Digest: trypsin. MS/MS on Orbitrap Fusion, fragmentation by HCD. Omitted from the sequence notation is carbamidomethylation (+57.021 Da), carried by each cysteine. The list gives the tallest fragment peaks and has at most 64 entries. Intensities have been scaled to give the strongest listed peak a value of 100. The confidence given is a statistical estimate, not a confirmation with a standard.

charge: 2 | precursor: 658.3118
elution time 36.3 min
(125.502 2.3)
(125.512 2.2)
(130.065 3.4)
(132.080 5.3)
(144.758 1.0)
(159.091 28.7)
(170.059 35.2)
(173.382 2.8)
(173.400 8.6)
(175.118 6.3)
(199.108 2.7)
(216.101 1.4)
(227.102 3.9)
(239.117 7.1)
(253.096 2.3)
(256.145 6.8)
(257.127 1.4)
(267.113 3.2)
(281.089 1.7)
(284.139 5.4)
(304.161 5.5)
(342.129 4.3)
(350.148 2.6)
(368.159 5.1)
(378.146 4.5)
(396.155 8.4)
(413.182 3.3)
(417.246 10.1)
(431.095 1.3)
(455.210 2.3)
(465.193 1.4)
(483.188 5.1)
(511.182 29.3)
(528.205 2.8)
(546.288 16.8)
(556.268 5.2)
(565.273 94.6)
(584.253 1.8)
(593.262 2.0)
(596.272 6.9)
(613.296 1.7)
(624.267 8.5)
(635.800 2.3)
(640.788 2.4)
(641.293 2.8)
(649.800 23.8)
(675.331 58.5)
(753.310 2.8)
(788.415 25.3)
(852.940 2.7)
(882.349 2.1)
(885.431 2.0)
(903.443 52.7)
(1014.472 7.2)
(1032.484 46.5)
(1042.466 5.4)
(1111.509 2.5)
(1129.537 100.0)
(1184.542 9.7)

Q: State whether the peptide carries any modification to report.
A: No modifications to list.

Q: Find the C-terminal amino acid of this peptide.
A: Arginine (R).

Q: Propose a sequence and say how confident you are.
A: {"WPEDIEELER": "confident"}

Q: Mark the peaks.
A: imm(W) at 159.091 | y1 at 175.118 | int(PE-CO) at 199.108 | int(PE) at 227.102 | a2 at 256.145 | b2 at 284.139 | y2 at 304.161 | int(PED) at 342.129 | b3 at 413.182 | y3 at 417.246 | b4 at 528.205 | y4 at 546.288 | y9-H2O++ at 556.268 | y9++ at 565.273 | int(PEDIE) at 584.253 | a5 at 613.296 | b5 at 641.293 | parent-NH3++ at 649.800 | y5 at 675.331 | y6 at 788.415 | y7-H2O at 885.431 | y7 at 903.443 | y8-H2O at 1014.472 | y8 at 1032.484 | y9 at 1129.537

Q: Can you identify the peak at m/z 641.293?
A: m/z 641.293 = b5; the first 5 residues (WPEDI), charge 1+.

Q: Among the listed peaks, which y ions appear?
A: y1, y2, y3, y4, y5, y6, y7, y8 and y9.

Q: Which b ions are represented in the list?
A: b2, b3, b4 and b5.

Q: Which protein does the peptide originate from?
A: Gamma-glutamylputrescine oxidoreductase (puuB2, A0A0D8FXG9), residues 101 to 110.